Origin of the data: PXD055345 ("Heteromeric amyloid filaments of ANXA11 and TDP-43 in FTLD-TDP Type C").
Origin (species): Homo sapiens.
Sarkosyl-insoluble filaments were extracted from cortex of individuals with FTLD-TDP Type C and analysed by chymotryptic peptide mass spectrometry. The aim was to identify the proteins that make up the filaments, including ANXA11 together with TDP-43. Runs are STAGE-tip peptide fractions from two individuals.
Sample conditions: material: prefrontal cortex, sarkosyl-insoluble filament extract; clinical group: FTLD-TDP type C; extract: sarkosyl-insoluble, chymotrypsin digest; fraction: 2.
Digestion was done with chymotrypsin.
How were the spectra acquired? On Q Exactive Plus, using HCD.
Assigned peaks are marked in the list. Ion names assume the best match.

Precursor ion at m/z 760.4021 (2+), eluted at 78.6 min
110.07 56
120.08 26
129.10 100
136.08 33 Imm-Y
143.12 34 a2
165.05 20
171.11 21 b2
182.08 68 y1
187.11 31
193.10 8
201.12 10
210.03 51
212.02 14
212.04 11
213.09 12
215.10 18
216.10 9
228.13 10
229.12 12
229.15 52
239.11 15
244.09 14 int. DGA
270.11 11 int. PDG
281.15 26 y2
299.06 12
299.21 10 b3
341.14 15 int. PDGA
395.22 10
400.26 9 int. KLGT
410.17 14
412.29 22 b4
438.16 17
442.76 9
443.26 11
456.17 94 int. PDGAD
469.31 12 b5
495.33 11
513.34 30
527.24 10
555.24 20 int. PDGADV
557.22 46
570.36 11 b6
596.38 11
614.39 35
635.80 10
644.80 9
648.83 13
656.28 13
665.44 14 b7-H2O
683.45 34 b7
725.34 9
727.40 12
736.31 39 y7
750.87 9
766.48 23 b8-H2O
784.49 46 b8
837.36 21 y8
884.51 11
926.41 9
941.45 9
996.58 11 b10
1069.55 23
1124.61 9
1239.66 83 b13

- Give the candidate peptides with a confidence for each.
  AVKLGTITPDGADVY - 99%

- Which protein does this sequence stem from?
  Ubiquitin carboxyl-terminal hydrolase 5 (USP5, P45974), residues 245 to 259; number of other genes with the same peptide: 1.

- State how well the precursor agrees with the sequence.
  Theoretical m/z 760.4038; mass error -2.2 ppm.